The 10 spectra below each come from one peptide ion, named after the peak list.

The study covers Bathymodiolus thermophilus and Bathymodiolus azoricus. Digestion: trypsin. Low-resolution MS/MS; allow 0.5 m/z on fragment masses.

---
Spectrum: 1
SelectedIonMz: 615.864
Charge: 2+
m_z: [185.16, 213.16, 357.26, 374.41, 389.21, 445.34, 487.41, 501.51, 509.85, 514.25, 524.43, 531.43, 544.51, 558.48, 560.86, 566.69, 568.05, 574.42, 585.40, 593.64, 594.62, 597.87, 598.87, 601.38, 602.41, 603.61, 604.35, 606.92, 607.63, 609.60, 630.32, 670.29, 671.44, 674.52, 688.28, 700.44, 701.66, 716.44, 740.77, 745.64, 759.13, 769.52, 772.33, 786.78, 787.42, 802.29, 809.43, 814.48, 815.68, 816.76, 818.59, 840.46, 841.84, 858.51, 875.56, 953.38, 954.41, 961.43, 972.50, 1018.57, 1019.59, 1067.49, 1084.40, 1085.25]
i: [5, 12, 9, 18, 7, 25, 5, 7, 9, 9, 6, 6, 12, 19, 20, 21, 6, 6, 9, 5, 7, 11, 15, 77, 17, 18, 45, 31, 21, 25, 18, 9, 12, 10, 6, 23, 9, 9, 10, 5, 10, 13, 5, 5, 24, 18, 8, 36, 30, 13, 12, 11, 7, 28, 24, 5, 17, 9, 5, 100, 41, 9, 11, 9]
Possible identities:
- VLGFNVGGNLLK 99%
Annotated peaks: [(185.16, "a2"), (213.16, "b2"), (389.21, "a4"), (487.41, "y4"), (509.85, "y10(2+)"), (514.25, "b5-NH3"), (531.43, "b5"), (601.38, "y6"), (602.41, "y6 iso1"), (606.92, "prec-H2O(2+)"), (630.32, "b6"), (670.29, "b7-NH3"), (700.44, "y7"), (716.44, "a8"), (814.48, "y8"), (840.46, "b9-H2O"), (858.51, "b9"), (953.38, "b10-H2O"), (961.43, "y9"), (1018.57, "y10"), (1019.59, "y10 iso1"), (1067.49, "b11-NH3")]

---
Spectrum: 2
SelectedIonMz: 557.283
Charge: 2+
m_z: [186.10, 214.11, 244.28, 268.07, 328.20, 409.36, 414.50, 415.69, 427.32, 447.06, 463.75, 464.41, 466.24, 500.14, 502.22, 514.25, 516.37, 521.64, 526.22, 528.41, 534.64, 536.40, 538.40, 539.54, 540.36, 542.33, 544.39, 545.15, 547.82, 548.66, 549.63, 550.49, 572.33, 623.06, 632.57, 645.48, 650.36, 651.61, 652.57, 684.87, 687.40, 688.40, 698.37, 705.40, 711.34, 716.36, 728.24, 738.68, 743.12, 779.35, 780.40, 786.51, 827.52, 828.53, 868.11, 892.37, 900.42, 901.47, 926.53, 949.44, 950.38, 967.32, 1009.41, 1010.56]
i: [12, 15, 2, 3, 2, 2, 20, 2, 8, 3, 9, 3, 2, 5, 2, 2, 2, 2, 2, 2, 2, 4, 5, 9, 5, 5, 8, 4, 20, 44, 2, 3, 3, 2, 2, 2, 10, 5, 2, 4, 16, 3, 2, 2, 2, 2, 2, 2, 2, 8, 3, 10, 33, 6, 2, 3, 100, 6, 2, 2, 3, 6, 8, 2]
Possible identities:
- NVNVDYYVK 99%
Annotated peaks: [(186.10, "a2"), (214.11, "b2"), (328.20, "b3"), (427.32, "b4"), (542.33, "b5"), (548.66, "prec-H2O(2+)"), (572.33, "y4"), (687.40, "y5"), (705.40, "b6"), (786.51, "y6"), (900.42, "y7"), (901.47, "y7 iso1"), (949.44, "b8-H2O"), (950.38, "b8-NH3"), (967.32, "b8")]

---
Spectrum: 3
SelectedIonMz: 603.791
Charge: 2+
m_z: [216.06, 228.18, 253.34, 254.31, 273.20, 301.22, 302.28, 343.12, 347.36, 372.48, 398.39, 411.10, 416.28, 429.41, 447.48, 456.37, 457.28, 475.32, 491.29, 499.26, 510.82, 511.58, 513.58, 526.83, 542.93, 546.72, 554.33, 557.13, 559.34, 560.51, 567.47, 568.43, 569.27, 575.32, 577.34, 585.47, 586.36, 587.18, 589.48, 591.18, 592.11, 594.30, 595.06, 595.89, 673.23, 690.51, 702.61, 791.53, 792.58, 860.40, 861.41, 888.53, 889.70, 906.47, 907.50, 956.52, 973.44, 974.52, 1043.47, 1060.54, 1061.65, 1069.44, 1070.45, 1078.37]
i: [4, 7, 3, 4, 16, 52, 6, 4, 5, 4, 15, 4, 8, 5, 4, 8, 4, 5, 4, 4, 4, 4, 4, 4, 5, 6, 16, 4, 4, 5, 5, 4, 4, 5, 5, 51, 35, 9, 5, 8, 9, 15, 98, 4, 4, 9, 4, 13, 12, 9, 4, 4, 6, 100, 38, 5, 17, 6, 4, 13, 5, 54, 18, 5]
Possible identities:
- HYDTTNQLSK 99%
Annotated peaks: [(273.20, "a2"), (301.22, "b2"), (347.36, "y3"), (398.39, "b3-H2O"), (416.28, "b3"), (475.32, "y4"), (499.26, "b4-H2O"), (589.48, "y5"), (595.06, "prec-H2O(2+)"), (690.51, "y6"), (791.53, "y7"), (860.40, "b7"), (861.41, "b7 iso1"), (888.53, "y8-H2O"), (906.47, "y8"), (907.50, "y8 iso1"), (956.52, "b8-NH3"), (973.44, "b8"), (974.52, "b8 iso1"), (1043.47, "b9-NH3"), (1060.54, "b9"), (1061.65, "b9 iso1"), (1069.44, "y9"), (1070.45, "y9 iso1")]

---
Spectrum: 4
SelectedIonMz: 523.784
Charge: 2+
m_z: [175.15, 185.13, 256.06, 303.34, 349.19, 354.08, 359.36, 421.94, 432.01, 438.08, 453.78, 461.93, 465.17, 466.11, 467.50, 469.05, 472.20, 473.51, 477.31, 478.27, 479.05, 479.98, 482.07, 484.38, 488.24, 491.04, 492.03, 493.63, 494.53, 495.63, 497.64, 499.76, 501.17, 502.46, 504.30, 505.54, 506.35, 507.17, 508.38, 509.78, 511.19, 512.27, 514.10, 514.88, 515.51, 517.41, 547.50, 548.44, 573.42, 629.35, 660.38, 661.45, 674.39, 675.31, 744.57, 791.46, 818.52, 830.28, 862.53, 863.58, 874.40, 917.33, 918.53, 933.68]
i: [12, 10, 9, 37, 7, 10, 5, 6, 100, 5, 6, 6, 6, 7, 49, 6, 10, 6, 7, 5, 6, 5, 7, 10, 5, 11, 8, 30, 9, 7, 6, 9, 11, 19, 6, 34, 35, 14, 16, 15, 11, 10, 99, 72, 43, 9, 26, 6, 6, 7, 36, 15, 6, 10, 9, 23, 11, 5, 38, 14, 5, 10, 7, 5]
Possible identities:
- IAAMLDEKR 90%
Annotated peaks: [(175.15, "y1"), (185.13, "b2"), (256.06, "b3"), (303.34, "y2"), (359.36, "a4"), (432.01, "y7(2+)"), (467.50, "y8(2+)"), (660.38, "y5"), (661.45, "y5 iso1"), (791.46, "y6"), (862.53, "y7"), (863.58, "y7 iso1")]

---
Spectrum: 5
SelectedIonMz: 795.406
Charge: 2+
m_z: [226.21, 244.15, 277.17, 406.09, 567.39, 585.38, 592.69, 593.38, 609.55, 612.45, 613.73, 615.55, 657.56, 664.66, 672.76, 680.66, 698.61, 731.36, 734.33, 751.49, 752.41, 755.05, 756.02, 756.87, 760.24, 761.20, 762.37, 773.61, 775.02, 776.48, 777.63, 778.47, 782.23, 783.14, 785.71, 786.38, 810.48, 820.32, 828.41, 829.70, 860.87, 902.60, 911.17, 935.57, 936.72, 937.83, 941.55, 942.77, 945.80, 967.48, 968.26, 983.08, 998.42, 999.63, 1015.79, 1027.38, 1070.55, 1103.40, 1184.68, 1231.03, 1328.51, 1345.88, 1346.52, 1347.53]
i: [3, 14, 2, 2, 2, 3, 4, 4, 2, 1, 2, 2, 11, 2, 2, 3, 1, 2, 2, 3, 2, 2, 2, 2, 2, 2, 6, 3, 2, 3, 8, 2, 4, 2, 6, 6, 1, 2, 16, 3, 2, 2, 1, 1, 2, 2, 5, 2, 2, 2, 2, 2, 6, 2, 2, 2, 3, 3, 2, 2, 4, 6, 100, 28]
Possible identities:
- FEEWGLPLMKDPK 99%
Annotated peaks: [(226.21, "y2-H2O"), (244.15, "y2"), (277.17, "b2"), (657.56, "y11(2+)"), (762.37, "b6"), (786.38, "prec-H2O(2+)"), (828.41, "y7"), (941.55, "y8"), (998.42, "y9"), (1103.40, "b9"), (1184.68, "y10"), (1328.51, "b11-H2O"), (1346.52, "b11"), (1347.53, "b11 iso1")]

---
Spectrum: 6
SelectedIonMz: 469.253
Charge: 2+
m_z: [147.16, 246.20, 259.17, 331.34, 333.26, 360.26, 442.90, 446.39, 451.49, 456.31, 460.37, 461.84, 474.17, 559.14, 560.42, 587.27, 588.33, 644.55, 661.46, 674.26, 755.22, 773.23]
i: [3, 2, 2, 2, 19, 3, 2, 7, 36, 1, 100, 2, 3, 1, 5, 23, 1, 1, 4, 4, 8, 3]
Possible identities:
- EFTNLSVK 99%
Annotated peaks: [(147.16, "y1"), (246.20, "y2"), (259.17, "b2-H2O"), (333.26, "y3"), (360.26, "b3-H2O"), (446.39, "y4"), (460.37, "prec-H2O(2+)"), (474.17, "b4-H2O"), (560.42, "y5"), (587.27, "b5-H2O"), (661.46, "y6"), (674.26, "b6-H2O")]

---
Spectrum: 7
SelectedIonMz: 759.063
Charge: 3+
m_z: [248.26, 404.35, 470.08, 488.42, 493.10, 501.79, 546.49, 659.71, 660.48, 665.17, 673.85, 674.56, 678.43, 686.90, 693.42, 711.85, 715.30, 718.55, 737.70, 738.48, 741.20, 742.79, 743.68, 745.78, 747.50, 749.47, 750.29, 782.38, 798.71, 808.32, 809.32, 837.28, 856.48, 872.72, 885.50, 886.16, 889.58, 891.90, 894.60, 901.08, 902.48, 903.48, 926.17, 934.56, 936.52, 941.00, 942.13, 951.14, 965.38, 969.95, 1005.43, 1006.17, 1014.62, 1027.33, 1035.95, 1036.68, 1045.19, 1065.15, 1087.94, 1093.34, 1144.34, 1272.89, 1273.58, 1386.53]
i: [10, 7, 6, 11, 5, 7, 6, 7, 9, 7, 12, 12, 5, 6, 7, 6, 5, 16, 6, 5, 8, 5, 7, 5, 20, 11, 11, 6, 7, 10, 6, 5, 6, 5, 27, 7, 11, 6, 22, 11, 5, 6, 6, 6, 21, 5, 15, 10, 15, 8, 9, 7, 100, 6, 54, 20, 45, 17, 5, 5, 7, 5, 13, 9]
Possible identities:
- SVGMLPLSEMVEIQTNAAGVTK 99%
Annotated peaks: [(248.26, "y2"), (404.35, "y4"), (488.42, "b5"), (546.49, "y6"), (660.48, "y7"), (808.32, "b15(2+)"), (856.48, "b16-H2O(2+)"), (885.50, "y17-H2O(2+)"), (889.58, "y9"), (894.60, "y17(2+)"), (901.08, "b17(2+)"), (936.52, "b18(2+)"), (942.13, "y18-H2O(2+)"), (951.14, "y18(2+)"), (965.38, "b19(2+)"), (1014.62, "b20(2+)"), (1045.19, "y20(2+)"), (1065.15, "b21(2+)"), (1273.58, "b12")]

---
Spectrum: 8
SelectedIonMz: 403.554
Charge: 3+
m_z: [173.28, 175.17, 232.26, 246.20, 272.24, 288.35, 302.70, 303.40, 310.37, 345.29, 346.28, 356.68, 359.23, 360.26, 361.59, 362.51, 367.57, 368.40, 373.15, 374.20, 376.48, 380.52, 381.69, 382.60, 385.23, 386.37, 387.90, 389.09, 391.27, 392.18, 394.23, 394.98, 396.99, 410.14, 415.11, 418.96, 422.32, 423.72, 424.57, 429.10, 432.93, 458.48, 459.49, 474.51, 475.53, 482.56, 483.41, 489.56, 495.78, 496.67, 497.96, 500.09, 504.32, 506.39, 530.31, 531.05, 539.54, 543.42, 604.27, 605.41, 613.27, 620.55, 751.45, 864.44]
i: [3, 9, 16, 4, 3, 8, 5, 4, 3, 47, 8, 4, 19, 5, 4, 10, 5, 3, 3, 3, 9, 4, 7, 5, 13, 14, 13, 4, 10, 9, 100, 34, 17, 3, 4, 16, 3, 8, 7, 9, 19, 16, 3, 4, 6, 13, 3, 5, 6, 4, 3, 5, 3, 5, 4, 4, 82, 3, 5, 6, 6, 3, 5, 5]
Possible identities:
- MNKTEFLIGR 99%
Annotated peaks: [(175.17, "y1"), (232.26, "y2"), (246.20, "b2"), (345.29, "y3"), (376.48, "b6(2+)"), (432.93, "b7(2+)"), (458.48, "y4"), (459.49, "y4 iso1"), (482.56, "y8(2+)"), (539.54, "y9(2+)"), (604.27, "b5"), (605.41, "y5"), (751.45, "b6"), (864.44, "b7")]

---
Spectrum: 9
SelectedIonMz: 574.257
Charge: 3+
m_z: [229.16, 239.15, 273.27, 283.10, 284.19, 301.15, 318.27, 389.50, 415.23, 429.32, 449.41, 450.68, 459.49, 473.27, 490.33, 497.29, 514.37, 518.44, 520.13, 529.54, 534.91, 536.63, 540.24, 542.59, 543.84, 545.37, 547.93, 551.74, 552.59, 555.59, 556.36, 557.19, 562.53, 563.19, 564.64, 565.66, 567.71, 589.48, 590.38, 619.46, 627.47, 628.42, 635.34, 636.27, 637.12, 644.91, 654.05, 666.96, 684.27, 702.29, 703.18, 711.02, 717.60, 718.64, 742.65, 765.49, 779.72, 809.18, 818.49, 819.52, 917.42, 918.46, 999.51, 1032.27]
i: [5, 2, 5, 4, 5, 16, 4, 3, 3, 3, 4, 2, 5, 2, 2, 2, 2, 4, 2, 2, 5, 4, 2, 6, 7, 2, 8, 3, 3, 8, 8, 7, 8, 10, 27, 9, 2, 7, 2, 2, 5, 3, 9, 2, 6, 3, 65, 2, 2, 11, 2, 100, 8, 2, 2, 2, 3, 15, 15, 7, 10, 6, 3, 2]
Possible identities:
- NWNPDDKSEWGSTGK 90%
Annotated peaks: [(283.10, "b2-H2O"), (284.19, "b2-NH3"), (301.15, "b2"), (415.23, "b3"), (449.41, "y5"), (543.84, "b9(2+)"), (547.93, "y10(2+)"), (627.47, "b5"), (628.42, "b5 iso1"), (635.34, "y6"), (636.27, "y6 iso1"), (654.05, "y12(2+)"), (702.29, "y13-NH3(2+) or y13-H2O(2+)"), (711.02, "y13(2+)")]

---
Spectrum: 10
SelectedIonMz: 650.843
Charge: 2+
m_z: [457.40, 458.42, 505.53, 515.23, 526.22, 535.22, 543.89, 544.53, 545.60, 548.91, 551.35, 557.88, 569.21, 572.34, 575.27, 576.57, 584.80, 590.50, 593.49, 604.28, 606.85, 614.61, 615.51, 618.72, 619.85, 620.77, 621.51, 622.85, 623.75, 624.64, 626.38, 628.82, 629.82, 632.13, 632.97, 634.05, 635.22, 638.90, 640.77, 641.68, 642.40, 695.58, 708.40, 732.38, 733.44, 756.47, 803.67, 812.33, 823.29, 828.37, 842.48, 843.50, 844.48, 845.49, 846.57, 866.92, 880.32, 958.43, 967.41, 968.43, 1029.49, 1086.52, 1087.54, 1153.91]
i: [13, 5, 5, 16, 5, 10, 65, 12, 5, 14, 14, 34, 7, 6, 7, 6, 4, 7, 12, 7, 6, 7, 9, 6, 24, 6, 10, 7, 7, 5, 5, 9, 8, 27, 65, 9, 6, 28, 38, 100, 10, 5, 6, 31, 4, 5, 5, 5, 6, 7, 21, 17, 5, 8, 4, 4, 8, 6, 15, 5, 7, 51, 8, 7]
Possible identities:
- TIGPSLGADNVEK 99%
Annotated peaks: [(515.23, "y10(2+)"), (543.89, "y11(2+)"), (551.35, "b6-H2O"), (569.21, "b6"), (604.28, "y5"), (626.38, "b7"), (641.68, "prec-H2O(2+)"), (732.38, "y7"), (733.44, "y7 iso1"), (812.33, "b9"), (828.37, "y8-NH3"), (845.49, "y8"), (846.57, "y8 iso1"), (1029.49, "y10"), (1086.52, "y11"), (1087.54, "y11 iso1")]